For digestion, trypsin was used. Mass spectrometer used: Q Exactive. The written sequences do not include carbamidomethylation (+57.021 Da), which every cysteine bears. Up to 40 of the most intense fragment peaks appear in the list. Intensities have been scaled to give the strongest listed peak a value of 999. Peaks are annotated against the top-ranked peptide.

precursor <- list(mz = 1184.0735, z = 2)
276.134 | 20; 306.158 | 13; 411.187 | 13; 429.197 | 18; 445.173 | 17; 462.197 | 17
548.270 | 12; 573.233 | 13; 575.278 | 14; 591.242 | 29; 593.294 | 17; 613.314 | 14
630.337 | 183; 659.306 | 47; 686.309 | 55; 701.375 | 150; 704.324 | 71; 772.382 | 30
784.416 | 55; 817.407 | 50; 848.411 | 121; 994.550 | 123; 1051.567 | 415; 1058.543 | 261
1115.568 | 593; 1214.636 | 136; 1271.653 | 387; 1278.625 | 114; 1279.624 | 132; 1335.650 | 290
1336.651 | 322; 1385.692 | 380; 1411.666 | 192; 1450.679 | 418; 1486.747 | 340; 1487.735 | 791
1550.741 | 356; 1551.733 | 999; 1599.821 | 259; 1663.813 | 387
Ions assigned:
  1115.568 y10
  1051.567 y10-CH4SO
  1271.653 y12-CH4SO
  1663.813 y15
  1385.692 y13-CH4SO
  1550.741 y14
  1486.747 y14-CH4SO
  1336.651 y12+i
  1335.650 y12
  1058.543 y9
  1599.821 y15-CH4SO
  630.337 y5
  701.375 y6
  1214.636 y11-CH4SO
  1279.624 y11+i
  994.550 y9-CH4SO
  848.411 y7
  1278.625 y11
  704.324 b6
  686.309 b6-H2O
  784.416 y7-CH4SO
  817.407 b7
  429.197 b4
  462.197 GEFQ internal
  613.314 y5-NH3
  411.187 b4-H2O
  306.158 y2
Top hit: LEGEFQITNGYGPIM[+15.9949]APQVMR - 0.99
Calculated monoisotopic mass: 2366.1399 Da
Intensity explained: 67%
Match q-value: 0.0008
Precursor neutral mass: 2366.132 Da
Residues the ladder does not order: L1-E4, F5-Q6, T8-N9, P13-I14, P17-V19, M20-R21